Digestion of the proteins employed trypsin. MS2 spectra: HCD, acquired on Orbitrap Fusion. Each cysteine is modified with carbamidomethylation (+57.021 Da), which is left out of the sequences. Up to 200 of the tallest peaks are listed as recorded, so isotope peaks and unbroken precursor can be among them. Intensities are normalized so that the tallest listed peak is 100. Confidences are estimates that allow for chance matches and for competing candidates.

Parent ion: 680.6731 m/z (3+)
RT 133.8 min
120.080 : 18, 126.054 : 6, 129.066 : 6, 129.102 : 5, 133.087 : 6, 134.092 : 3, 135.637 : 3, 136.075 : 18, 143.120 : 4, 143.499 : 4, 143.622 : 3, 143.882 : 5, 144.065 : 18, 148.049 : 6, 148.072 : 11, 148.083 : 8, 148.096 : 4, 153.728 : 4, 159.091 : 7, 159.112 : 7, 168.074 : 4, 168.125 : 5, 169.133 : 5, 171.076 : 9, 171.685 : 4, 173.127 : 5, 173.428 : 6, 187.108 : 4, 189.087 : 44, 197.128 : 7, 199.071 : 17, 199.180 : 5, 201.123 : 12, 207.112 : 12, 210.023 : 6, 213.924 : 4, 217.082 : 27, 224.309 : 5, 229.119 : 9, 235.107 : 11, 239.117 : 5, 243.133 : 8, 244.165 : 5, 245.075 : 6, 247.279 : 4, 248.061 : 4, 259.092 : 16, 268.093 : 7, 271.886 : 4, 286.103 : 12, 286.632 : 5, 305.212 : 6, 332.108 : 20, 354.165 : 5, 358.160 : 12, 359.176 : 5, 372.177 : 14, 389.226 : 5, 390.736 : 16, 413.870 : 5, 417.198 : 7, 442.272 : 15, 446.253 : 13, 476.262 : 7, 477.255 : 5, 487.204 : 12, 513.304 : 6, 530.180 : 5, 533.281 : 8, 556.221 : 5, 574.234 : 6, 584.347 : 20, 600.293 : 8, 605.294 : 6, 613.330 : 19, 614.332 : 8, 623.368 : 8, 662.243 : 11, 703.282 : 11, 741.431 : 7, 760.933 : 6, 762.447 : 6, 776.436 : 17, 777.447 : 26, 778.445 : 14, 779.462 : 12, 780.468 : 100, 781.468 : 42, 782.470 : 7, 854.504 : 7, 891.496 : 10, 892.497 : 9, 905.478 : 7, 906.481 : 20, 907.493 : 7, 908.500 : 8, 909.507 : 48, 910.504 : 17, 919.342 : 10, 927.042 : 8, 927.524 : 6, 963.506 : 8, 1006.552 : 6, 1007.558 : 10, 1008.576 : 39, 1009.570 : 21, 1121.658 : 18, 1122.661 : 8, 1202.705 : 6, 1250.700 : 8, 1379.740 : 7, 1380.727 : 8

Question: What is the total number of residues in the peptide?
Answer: The peptide has 19 residues.

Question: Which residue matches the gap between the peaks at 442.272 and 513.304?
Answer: Gap: 71.032 | Match: alanine (A) | Residue mass: 71.037

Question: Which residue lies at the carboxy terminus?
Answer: K, that is, lysine.

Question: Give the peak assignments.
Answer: 305.212 (y3) | 442.272 (y4) | 513.304 (y5) | 584.347 (y6) | 780.468 (y8) | 390.736 (y8^2+) | 909.507 (y9) | 1008.576 (y10) | 1121.658 (y11) | 1250.700 (y12) | 1379.740 (y13) | 217.082 (b2) | 919.342 (b8) | 891.496 (y9-H2O) | 446.253 (y9-H2O^2+) | 199.071 (b2-H2O) | 286.103 (b3-H2O) | 530.180 (b5-H2O) | 189.087 (a2) | 332.108 (SED internal) | 354.165 (IEE-H2O internal) | 358.160 (EDI internal) | 372.177 (IEE internal) | 476.262 (PVAAH internal) | 487.204 (EDIE internal) | 533.281 (PVAAHG internal) | 781.468 (y8 M+1) | 782.470 (y8 M+2) | 892.497 (y9-H2O M+1) | 910.504 (y9 M+1) | 1122.661 (y11 M+1)

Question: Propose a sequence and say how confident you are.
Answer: DTSEDIEELVEPVAAHGPK(+4) 99%

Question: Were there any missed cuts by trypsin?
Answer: No site was missed.

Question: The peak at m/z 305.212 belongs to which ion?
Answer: Ion y3 is the peak at m/z 305.212: the last 3 residues (GPK), charge 1+.